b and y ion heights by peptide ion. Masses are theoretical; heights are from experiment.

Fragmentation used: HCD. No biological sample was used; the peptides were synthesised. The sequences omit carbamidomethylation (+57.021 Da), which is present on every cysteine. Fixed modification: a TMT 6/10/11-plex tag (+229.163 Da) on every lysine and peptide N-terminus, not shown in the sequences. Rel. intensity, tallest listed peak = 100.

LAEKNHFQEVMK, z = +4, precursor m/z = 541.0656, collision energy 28
376.276	52	y1
384.569	43	b6+++
433.592	14	b7+++
450.800	10	b4++
476.278	43	b8+++
507.316	81	y2
507.821	95	b5++
519.293	76	b9+++
540.310	71	y9+++
543.334	5	b3
552.315	10	b10+++
576.351	100	b6++
606.385	38	y3
649.885	19	b7++
713.914	5	b8++
735.427	43	y4
778.435	10	b9++
863.486	24	y5

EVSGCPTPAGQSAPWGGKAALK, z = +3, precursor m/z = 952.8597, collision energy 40
359.213	69	b1
376.276	70	y1
458.281	35	b2
489.360	19	y2
523.360	7	y6++
545.313	31	b3
551.871	19	y7++
560.397	17	y3
602.335	34	b4
631.434	20	y4
644.911	7	y8++
693.437	58	y9++
728.956	7	y10++
762.365	100	b5
772.472	8	y11++
859.418	9	b6
865.012	9	y13++
949.057	13	y15++
960.466	66	b7
988.692	4	y5
1045.713	11	y6
1102.735	25	y7
1128.556	13	b9
1185.577	11	b10
1288.814	11	y8
1313.636	5	b11
1385.867	41	y9
1400.668	6	b12

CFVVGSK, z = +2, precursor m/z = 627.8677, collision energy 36
376.276	50	y1
390.201	79	b1
463.308	27	y2
520.329	100	y3
537.269	57	b2
619.398	81	y4
636.338	92	b3
718.466	40	y5
735.406	51	b4
792.428	12	b5
865.534	57	y6
879.460	10	b6

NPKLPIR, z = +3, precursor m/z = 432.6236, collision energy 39
175.119	87	y1
288.203	1	y2
344.213	53	b1
385.256	19	y3
399.766	70	b3++
428.303	1	y5++
441.266	2	b2
456.308	100	b4++
476.829	59	y6++
498.340	7	y4
504.834	8	b5++
561.376	28	b6++
798.524	4	b3
952.651	3	y6

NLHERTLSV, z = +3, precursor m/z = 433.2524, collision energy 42
118.086	21	y1
205.118	12	y2
297.682	13	b3++
344.213	100	b1
362.203	10	b4++
419.250	7	y4
421.230	1	y7++
440.254	27	b5++
457.297	54	b2
490.777	9	b6++
547.319	3	b7++
575.351	4	y5
594.356	11	b3
704.394	11	y6
723.399	7	b4
841.453	2	y7
980.547	1	b6